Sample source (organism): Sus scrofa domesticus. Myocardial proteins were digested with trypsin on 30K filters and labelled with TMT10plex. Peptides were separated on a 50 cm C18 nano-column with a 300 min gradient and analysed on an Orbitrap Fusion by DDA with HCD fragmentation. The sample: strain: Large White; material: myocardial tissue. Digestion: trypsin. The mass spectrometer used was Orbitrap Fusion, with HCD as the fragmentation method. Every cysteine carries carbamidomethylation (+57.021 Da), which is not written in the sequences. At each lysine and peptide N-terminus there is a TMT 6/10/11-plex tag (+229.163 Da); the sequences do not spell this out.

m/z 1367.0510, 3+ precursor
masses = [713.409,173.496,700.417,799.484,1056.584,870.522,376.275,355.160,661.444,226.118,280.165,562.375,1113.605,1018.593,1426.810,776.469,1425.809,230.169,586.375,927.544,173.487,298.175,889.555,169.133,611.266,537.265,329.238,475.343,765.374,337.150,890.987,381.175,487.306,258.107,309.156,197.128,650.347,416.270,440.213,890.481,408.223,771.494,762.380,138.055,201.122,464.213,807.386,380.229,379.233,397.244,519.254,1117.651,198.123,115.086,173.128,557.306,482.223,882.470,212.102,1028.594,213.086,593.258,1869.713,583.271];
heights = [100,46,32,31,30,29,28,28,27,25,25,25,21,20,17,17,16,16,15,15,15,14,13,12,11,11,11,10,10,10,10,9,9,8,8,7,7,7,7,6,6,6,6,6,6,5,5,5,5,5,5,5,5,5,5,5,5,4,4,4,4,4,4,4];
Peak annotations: 376.275 (y1) | 475.343 (y2) | 562.375 (y3) | 661.444 (y4) | 776.469 (y5) | 889.555 (y6) | 1018.593 (y7) | 1425.809 (y11) | 713.409 (y11^2) | 890.481 (y14^2) | 329.238 (b1) | 416.270 (b2) | 487.306 (b3) | 586.375 (b4) | 700.417 (b5) | 799.484 (b6) | 870.522 (b7) | 927.544 (b8) | 1056.584 (b9) | 1113.605 (b10) | 380.229 (y5-17^2) | 771.494 (a6) | 1028.594 (a9) | 169.133 (internal PV-28) | 173.128 (internal VT-28) | 197.128 (internal PV) | 198.123 (internal PQ-28) | 201.122 (internal VT) | 212.102 (internal PN) | 226.118 (internal PQ) | 258.107 (internal QE) | 280.165 (internal PVT-18) | 298.175 (internal PVT) | 309.156 (internal PPN) | 337.150 (internal EPQ-18) | 355.160 (internal EPQ) | 381.175 (internal EGPP) | 397.244 (internal PVTV) | 408.223 (internal PPNV) | 440.213 (internal PNVE) | 482.223 (internal PPGET) | 537.265 (internal PPNVE) | 611.266 (internal PPGETE) | 650.347 (internal PPNVEL) | 230.169 (tag ion) | 890.987 (y14^2 13C) | 1426.810 (y11 13C)
Ranked matches: {"VSAVNVAGEGPPGETEPVTVAEPQEPPNVELDVSVK": "high, 99%"}
Formula: C174[13C]8H294N42[15N]2O62
Precursor mass error: -2.5 ppm
Bonds covered: 19 of 35
Precursor neutral mass: 4098.131 Da